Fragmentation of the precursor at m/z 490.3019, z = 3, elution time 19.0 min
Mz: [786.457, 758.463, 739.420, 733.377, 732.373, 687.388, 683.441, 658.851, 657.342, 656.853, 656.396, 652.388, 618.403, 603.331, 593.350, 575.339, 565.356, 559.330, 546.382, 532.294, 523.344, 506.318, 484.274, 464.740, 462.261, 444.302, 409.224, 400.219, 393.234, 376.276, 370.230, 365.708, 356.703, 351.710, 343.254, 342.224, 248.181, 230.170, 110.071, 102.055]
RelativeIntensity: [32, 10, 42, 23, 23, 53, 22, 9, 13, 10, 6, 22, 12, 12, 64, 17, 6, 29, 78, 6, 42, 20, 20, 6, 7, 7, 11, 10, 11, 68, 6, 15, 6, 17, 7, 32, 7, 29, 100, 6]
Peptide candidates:
  (tmt)-ITN(deam)QVHGLK(tmt) (prob. 99%)
Modifications: a TMT 6/10/11-plex tag on the N-terminus, deamidation on N3 and a TMT 6/10/11-plex tag on K9; Calculated mass: 1467.8815 Da; Precursor error: +1.6 ppm; Explained intensity: 52%; From protein: 26S proteasome non-ATPase regulatory subunit 7 (PSMD7, P51665); Species: Homo sapiens; Measured neutral mass: 1467.884 Da
Fragment ions: 376.276: y1; 546.382: y3; 683.441: y4; 342.224: y4^2; 343.254: b1; 444.302: b2; 559.330: b3; 687.388: b4; 786.457: b5; 462.261: b6^2; 758.463: a5; 110.071: H immonium; 230.170: tag ion

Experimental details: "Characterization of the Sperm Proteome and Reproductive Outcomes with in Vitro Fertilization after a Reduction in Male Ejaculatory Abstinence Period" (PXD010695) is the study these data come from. In terms of species, the sample is from Homo sapiens. The study asks why semen from a short ejaculatory abstinence gives better sperm quality and IVF outcomes. Normal men gave a semen sample after 3–7 days of abstinence and a second one after 1–3 hours, and sperm proteomes and protein lysine modifications were compared between the two abstinence periods. Recorded for this sample: material: sperm from semen; clinical group: normal. Proteins were subjected to digestion with trypsin. The mass spectrometer used was Orbitrap Fusion, with HCD as the fragmentation method.